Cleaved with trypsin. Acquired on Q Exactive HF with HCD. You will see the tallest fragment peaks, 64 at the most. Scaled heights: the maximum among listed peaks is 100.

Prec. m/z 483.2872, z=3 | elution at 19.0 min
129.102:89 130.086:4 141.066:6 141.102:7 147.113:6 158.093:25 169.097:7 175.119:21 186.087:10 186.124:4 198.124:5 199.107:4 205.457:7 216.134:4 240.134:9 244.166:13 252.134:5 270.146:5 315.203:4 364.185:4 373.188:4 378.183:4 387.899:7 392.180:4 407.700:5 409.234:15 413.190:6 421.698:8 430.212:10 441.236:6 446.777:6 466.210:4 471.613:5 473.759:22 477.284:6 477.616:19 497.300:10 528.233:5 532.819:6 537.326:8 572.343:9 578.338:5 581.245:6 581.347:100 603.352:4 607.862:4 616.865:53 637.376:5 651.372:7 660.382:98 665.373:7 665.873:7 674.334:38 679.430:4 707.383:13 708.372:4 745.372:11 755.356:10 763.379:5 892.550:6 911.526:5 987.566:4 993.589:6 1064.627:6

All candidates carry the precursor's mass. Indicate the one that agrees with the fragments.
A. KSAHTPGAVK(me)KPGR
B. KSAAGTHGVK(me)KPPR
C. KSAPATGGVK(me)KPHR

C. Count of matched b and y ions: 6 for A, 6 for B and 16 for C.

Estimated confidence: fairly high, 85%
Interpreted peaks:
141.102 internal AP-CO
158.093 y1-NH3
169.097 internal AP
175.119 y1
198.124 b2-H2O
199.107 b2-NH3
216.134 b2
240.134 internal APA
270.146 b3-NH3
387.899 y11+++
409.234 y3
446.777 y8++
477.284 parent-H2O+++
477.616 parent-NH3+++
497.300 y9++
532.819 y10++
537.326 y4
572.343 y11-H2O++
581.347 y11++
607.862 y12-H2O++
616.865 y12++
637.376 b13++
651.372 y13-H2O++
660.382 y13++
679.430 y5
892.550 y8
911.526 b10
993.589 y9
1064.627 y10